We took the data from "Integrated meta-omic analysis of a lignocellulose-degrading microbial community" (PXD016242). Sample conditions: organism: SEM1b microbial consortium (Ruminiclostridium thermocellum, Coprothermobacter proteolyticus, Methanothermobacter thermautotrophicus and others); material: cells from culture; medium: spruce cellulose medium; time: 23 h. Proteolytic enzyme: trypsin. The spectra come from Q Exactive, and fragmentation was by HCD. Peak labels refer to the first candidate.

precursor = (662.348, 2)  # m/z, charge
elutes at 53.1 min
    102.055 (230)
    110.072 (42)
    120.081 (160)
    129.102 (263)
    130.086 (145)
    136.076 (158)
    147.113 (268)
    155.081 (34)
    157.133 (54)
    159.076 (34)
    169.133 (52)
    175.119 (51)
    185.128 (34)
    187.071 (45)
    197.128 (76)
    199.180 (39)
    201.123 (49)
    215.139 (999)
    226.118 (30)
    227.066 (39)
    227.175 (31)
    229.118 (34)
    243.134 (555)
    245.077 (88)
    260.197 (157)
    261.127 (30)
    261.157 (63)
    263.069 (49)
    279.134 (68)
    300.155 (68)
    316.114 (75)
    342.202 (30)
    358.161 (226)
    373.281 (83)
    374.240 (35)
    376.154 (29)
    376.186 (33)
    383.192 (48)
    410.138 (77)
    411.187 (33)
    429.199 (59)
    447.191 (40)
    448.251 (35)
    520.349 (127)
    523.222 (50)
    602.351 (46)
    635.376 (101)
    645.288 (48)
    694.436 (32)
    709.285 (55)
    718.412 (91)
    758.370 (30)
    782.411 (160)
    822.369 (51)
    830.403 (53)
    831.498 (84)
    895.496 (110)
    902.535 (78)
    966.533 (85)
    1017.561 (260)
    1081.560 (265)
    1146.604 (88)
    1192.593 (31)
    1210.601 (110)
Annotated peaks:
215.139  a2
243.134  b2
147.113  y1
1081.560  y9
129.102  y1-H2O
1017.561  y9-CH4SO
102.055  immonium E
358.161  b3
120.081  immonium F
782.411  y6
260.197  y2
130.086  y1-NH3
520.349  y4
895.496  y7
1210.601  y10
635.376  y5
718.412  y6-CH4SO
1146.604  y10-CH4SO
245.077  internal ED
966.533  y8
831.498  y7-CH4SO
373.281  y3
902.535  y8-CH4SO
410.138  internal M[Oxidation]DF
316.114  internal EDA
300.155  internal DAL
429.199  b4
157.133  internal AL-CO
523.222  internal LM[Oxidation]DF
263.069  internal M[Oxidation]D
383.192  y6-NH3^2
187.071  internal DA
447.191  internal DALM[Oxidation]
227.066  internal ED-H2O
199.180  internal LL-CO
448.251  y7^2
185.128  internal AL
159.076  internal DA-CO
376.186  internal DFL
411.187  b4-H2O
227.175  internal LL
1192.593  y10-H2O
261.127  internal LM[Oxidation]
376.154  internal LM[Oxidation]D
Proposed peptide: IEDALM[Oxidation]DFLLK (prob. 0.99)
Mods: oxidation on M6
Chemical formula: C60H98N12O19S
Monoisotopic mass: 1322.6792 Da
Intensity explained: 85%
Bonds covered: 10 of 10
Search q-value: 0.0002
Precursor neutral mass: 1322.681 Da
Residues the ladder does not order: none